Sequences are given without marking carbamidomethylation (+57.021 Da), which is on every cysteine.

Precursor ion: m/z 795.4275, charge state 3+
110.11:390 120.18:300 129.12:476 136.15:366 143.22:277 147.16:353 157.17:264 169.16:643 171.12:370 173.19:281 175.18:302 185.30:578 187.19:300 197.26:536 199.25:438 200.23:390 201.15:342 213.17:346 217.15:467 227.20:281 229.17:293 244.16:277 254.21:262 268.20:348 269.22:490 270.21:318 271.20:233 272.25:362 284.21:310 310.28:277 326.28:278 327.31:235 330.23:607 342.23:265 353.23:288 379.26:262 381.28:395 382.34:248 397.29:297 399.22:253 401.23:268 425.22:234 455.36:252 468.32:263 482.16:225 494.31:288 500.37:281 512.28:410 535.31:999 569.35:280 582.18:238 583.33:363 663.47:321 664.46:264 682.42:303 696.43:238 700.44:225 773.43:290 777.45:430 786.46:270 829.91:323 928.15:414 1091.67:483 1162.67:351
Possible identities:
1) EPTDSPVIAQALAGEEIKPGPHK, 45%
2) EPTDSPVIAQALAGEELKPGPHK, 45%
Neutral mass: 2383.261 Da
Labelled peaks (best match): 110.11 H immonium, 129.12 y1-H2O, 147.16 y1, 199.25 a2, 227.20 b2, 268.20 y5²⁺, 284.21 y2, 381.28 y3, 425.22 b4-H2O, 512.28 b5-H2O, 535.31 y5, 582.18 y11²⁺, 663.47 y6, 773.43 y15²⁺, 829.91 y16²⁺, 928.15 y18²⁺, 1091.67 y10, 1162.67 y11

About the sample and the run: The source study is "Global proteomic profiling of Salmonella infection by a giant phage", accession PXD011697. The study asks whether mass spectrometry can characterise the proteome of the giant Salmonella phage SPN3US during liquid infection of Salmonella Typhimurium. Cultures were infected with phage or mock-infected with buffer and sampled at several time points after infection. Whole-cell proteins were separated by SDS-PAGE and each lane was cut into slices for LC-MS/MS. Recorded for this sample: organism: Salmonella enterica serovar Typhimurium; material: cells; medium: M9CA medium with glucose. enzyme=trypsin. Data acquired on Orbitrap Fusion Lumos. Fragments were measured at unit resolution, so match them within 0.5 m/z.